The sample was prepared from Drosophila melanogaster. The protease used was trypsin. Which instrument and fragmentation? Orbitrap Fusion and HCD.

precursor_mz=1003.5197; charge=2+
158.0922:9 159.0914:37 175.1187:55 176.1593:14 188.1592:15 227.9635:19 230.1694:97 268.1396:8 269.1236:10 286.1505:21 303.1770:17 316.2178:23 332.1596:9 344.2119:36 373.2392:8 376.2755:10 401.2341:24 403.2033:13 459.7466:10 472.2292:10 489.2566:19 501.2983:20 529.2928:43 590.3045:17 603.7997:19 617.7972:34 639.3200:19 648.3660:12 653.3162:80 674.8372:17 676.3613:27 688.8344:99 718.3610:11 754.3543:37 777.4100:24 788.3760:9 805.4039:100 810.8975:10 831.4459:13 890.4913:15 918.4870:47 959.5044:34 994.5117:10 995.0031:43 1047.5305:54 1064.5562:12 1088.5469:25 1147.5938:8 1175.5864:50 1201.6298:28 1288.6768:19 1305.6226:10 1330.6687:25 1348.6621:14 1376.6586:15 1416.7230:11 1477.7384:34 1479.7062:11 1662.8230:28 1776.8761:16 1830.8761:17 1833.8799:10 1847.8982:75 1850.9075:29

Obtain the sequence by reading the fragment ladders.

The precursor has m/z 1003.5197 and charge 2+, which gives a neutral mass of 2005.025 Da.

Here is the y series, read from the C-terminus and starting from water plus a proton (19.018):
y1 175.1187: +156.1009 = R
y2 303.1770: +128.0583 = Q
y3 489.2566: +186.0796 = W
y4 590.3045: +101.0479 = T
y5 718.3610: +128.0565 = Q
y6 831.4459: +113.0849 = L/I
y7 959.5044: +128.0585 = Q
y8 1088.5469: +129.0425 = E
y9 1201.6298: +113.0829 = L/I
y10 1330.6687: +129.0389 = E
y11 1477.7384: +147.0697 = F
y13 1662.8230: +185.0846 = a gap that could be A + N, or G + Q
From the last y ion up to MH+: 343.21 = N with the terminal +229.16

Stepping through the b ions from the N-terminus, beginning from a proton (1.007):
b1 344.2119: +343.2046 = N with the terminal +229.16
b2 401.2341: +57.0222 = G
b3 529.2928: +128.0587 = Q
b4 676.3613: +147.0685 = F
b5 805.4039: +129.0426 = E
b6 918.4870: +113.0831 = L/I
b7 1047.5305: +129.0435 = E
b8 1175.5864: +128.0559 = Q
b9 1288.6768: +113.0904 = L/I
b10 1416.7230: +128.0462 = Q

Matched peptide: [TMT6plex]-NGQFEIEQLQTWQR. Calculated mass: 2005.022 Da. Telling L from I takes more than these masses.

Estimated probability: 0.99
Ions assigned:
| m/z | ion |
|---|---|
| 158.0922 | y(1)-NH3 |
| 159.0914 | W immonium |
| 175.1187 | y(1) |
| 230.1694 | cleaved tag |
| 286.1505 | y(2)-NH3 |
| 303.1770 | y(2) |
| 316.2178 | a(1) |
| 344.2119 | b(1) |
| 373.2392 | a(2) |
| 401.2341 | b(2) |
| 472.2292 | y(3)-NH3 |
| 489.2566 | y(3) |
| 501.2983 | a(3) |
| 529.2928 | b(3) |
| 590.3045 | y(4) |
| 648.3660 | a(4) |
| 676.3613 | b(4) |
| 718.3610 | y(5) |
| 777.4100 | a(5) |
| 788.3760 | b(5)-NH3 |
| 805.4039 | b(5) |
| 831.4459 | y(6) |
| 890.4913 | a(6) |
| 918.4870 | b(6) |
| 959.5044 | y(7) |
| 994.5117 | parent-H2O^2 |
| 995.0031 | parent-NH3^2 |
| 1047.5305 | b(7) |
| 1088.5469 | y(8) |
| 1147.5938 | a(8) |
| 1175.5864 | b(8) |
| 1201.6298 | y(9) |
| 1288.6768 | b(9) |
| 1330.6687 | y(10) |
| 1416.7230 | b(10) |
| 1477.7384 | y(11) |
| 1662.8230 | y(13) |